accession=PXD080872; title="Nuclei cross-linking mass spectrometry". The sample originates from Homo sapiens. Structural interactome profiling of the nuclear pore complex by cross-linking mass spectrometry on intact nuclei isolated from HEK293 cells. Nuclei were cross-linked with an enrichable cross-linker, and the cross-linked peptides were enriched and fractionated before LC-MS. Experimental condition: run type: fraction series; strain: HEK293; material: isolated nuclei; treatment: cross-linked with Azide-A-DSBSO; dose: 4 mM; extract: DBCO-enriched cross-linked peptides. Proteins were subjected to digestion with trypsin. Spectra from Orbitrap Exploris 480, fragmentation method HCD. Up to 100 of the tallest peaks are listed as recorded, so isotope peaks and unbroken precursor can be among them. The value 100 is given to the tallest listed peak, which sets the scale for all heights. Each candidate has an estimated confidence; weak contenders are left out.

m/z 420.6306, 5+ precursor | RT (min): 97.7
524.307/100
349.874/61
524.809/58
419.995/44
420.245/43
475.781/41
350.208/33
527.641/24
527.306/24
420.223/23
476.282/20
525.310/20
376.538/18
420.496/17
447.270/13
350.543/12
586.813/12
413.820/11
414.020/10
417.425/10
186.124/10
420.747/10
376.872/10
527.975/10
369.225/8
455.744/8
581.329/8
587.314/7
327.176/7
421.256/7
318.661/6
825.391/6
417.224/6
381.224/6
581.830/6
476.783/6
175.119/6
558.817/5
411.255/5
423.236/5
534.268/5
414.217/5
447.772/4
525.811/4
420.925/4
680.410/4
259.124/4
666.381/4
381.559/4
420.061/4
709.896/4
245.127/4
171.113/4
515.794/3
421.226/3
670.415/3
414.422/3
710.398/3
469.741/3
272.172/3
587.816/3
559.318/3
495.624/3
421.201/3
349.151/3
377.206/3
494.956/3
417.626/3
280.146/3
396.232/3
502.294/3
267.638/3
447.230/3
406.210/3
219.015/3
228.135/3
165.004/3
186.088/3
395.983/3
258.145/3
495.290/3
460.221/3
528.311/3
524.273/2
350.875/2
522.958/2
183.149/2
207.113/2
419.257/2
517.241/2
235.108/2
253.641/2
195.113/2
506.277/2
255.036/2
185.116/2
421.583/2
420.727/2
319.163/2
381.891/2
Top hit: GKYGQFSGLNPGGRPITPPR
Chance of being right: 99%
Runners-up: none in contention
PTMs: none; Chemical formula: C94H147N29O26; Share of listed intensity explained: 55%; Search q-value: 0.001; Source protein: Serine/threonine-protein phosphatase PP1-alpha catalytic subunit (PPP1CA, P62136); Position in protein: 304-323; Taxon: Homo sapiens; Order taken from the database: G1-K2, Y3-G4, G13-R14, P15-T17
What each peak is: 171.113 is int(GL); 175.119 is y1; 185.116 is y3++; 186.088 is int(GQ); 186.124 is b2; 195.113 is int(PP); 207.113 is int(FS-CO); 228.135 is int(LN); 235.108 is int(FS); 258.145 is int(SGL); 259.124 is b5-NH3++; 267.638 is b5++; 272.172 is y2; 349.151 is int(YGQ); 349.874 is y10+++; 350.208 is y10+++ isotope; 350.543 is y10+++ 2nd isotope; 350.875 is y10+++ 3rd isotope; 369.225 is y3; 406.210 is b4; 417.224 is prec-NH3^5; 417.425 is prec-NH3^5 isotope; 417.626 is prec-NH3^5 2nd isotope; 447.270 is y8++; 447.772 is y8++ isotope; 469.741 is b9++; 475.781 is y9++; 476.282 is y9++ isotope; 476.783 is y9++ 2nd isotope; 515.794 is y10-NH3++; 517.241 is b5-NH3; 524.307 is y10++; 524.809 is y10++ isotope; 525.310 is y10++ 2nd isotope; 525.811 is y10++ 3rd isotope; 534.268 is b5; 581.329 is y11++; 581.830 is y11++ isotope; 666.381 is y13++; 680.410 is y6; 709.896 is y14++; 710.398 is y14++ isotope; 825.391 is b8